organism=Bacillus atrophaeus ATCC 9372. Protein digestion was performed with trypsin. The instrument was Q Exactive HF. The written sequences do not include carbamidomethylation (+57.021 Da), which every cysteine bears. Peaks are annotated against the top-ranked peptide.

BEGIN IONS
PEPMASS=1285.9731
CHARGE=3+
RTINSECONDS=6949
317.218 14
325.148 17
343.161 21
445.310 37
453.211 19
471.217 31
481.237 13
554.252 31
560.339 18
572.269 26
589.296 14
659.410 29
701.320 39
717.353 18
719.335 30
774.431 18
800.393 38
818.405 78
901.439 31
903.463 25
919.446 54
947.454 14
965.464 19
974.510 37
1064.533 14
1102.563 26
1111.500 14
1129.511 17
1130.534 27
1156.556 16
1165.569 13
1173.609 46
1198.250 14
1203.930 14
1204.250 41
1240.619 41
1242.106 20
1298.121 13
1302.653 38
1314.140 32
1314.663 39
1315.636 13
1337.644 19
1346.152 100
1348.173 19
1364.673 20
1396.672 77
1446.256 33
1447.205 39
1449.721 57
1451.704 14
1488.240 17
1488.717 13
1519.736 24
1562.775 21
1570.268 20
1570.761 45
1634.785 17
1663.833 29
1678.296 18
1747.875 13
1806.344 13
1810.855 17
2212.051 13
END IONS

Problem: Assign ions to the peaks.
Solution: 317.218 -> y(3), 445.310 -> y(4), 560.339 -> y(5), 659.410 -> y(6), 774.431 -> y(7), 903.463 -> y(8), 974.510 -> y(9), 1102.563 -> y(10), 1173.609 -> y(11), 1302.653 -> y(12), 1449.721 -> y(13), 1562.775 -> y(14), 1663.833 -> y(15), 1810.855 -> y(16), 1156.556 -> y(21)^2, 1240.619 -> y(23)^2, 1346.152 -> y(25)^2, 1396.672 -> y(26)^2, 1519.736 -> y(28)^2, 1570.268 -> y(29)^2, 589.296 -> b(6), 717.353 -> b(8), 818.405 -> b(9), 965.464 -> b(10), 1064.533 -> b(11), 1165.569 -> b(12), 1337.644 -> y(25)-NH3^2, 1364.673 -> y(26)-CH4SO^2, 1747.875 -> y(34)-H2O^2, 800.393 -> b(9)-H2O, 947.454 -> b(10)-H2O, 343.161 -> internal PSAS, 471.217 -> internal PSASGA, 481.237 -> internal PNPAT, 1570.761 -> y(29)^2 M+1

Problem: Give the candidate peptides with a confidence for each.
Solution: FVPSASGATFVTPNPATGETLM[+15.9949]TLFEAQAEDVDKAVK
Estimated confidence: 0.99

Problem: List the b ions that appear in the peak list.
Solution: b6, b8, b9, b10, b11 and b12.